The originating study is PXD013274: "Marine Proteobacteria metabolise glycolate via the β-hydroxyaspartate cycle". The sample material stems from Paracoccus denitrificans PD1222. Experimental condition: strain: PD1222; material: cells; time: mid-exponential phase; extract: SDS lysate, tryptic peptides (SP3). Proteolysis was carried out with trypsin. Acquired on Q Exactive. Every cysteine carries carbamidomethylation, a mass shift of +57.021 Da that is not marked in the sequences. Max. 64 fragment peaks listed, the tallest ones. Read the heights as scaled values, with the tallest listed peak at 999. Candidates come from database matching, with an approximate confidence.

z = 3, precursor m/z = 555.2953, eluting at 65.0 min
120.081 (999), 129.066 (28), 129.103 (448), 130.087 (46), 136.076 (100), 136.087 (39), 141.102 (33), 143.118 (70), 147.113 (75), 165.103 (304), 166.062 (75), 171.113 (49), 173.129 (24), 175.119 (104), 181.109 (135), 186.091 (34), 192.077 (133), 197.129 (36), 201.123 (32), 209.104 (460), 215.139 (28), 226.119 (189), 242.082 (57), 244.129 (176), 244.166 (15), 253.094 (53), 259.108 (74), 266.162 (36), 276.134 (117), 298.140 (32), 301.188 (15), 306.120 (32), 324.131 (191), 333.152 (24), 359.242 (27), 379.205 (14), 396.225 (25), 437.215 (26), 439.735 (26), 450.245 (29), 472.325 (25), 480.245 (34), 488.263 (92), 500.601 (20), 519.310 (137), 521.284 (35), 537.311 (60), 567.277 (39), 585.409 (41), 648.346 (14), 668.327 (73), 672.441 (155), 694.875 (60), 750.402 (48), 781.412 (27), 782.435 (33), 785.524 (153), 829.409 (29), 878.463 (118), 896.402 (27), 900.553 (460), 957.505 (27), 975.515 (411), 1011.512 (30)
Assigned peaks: 120.081 imm(F), 129.103 y1-H2O, 130.087 y1-NH3, 147.113 y1, 259.108 b2-NH3, 276.134 b2, 333.152 b3, 439.735 y8²⁺, 480.245 y4, 488.263 y9²⁺, 567.277 y5, 668.327 y6, 781.412 y7, 878.463 y8, 957.505 y9-H2O, 975.515 y9
Best candidate: FQGLDKPPLTSFGEK
Match probability: 99%
Modified residues: none; Molecular formula: C77H118N18O23; Precursor error: +1.4 ppm; Bonds covered: 9 of 14; Protein: Mammalian cell entry related domain protein (Pden_2692, A1B5I5); Location: 159-173; Protein's organism: Paracoccus denitrificans; Neutral mass: 1662.864 Da
Probable co-eluting peptide: AHDLSILALR, charge 2, m/z 554.83; its peaks: 175.119 y1, 209.104 b2, 324.131 b3, 359.242 y3, 437.215 b4, 472.325 y4, 585.409 y5, 672.441 y6, 785.524 y7, 900.553 y8